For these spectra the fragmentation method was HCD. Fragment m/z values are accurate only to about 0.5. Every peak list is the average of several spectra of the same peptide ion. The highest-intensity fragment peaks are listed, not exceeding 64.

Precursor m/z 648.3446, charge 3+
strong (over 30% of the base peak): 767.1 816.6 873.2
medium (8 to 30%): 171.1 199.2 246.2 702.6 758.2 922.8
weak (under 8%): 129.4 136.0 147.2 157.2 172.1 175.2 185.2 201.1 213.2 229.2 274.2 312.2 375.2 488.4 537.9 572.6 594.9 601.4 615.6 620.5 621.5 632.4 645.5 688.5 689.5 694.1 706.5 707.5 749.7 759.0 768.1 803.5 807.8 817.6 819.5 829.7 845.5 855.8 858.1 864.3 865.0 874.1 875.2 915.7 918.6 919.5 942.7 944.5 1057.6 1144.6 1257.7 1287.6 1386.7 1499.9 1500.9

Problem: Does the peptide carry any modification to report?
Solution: Negative.

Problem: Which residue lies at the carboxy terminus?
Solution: R, arginine.

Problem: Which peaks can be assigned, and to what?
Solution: 171.1 a2+; 175.2 y1+; 199.2 b2+; 229.2 y2-NH3+; 246.2 y2+; 312.2 b3+; 375.2 y3+; 488.4 y4+; 594.9 y10++; 645.5 y11++; 688.5 y6+; 689.5 y6+ isotope; 702.6 y12++; 758.2 y13-H2O++; 767.1 y13++; 803.5 y7+; 816.6 y14++; 873.2 y15++; 918.6 y8+; 919.5 y8+ isotope; 922.8 y16++; 1057.6 y9-NH3+

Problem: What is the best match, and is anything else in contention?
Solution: VVLVENTNRDDSLIEAR
Confidence: 99%